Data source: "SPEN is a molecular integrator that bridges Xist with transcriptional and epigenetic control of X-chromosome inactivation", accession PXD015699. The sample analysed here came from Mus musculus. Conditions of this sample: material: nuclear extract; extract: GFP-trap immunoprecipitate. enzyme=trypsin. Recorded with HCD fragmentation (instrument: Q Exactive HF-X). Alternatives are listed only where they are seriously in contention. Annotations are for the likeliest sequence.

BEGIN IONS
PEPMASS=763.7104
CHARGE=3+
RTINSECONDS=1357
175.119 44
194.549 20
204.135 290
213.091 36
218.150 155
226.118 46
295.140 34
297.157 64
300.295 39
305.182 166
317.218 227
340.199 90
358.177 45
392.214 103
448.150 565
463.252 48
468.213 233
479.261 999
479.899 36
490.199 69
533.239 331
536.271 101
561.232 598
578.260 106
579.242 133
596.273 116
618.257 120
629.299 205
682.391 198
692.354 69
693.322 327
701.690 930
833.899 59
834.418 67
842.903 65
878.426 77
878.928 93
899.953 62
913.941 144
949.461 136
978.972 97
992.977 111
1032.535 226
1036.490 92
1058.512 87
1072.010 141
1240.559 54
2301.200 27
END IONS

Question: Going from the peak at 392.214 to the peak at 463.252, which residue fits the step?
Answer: Spacing 71.038 -> alanine (A), residue mass 71.037.

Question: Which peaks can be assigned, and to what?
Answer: y2 = 218.150 | AQP internal = 297.157 | y3 = 305.182 | b6^2+ = 358.177 | y4 = 392.214 | y5 = 463.252 | b12^2+ = 629.299 | y8 = 692.354 | y22^3+ = 701.690 | b17-18^2+ = 833.899 | b17^2+ = 842.903 | b18^2+ = 878.426 | b18^2+ isotope = 878.928 | b19^2+ = 913.941 | b20^2+ = 949.461 | b21^2+ = 992.977 | y12 = 1032.535 | b22^2+ = 1036.490 | b23^2+ = 1072.010 | b12-17 = 1240.559

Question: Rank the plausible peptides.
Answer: {"ADSRREQASGAQPTAASAAASSAK": "very high"}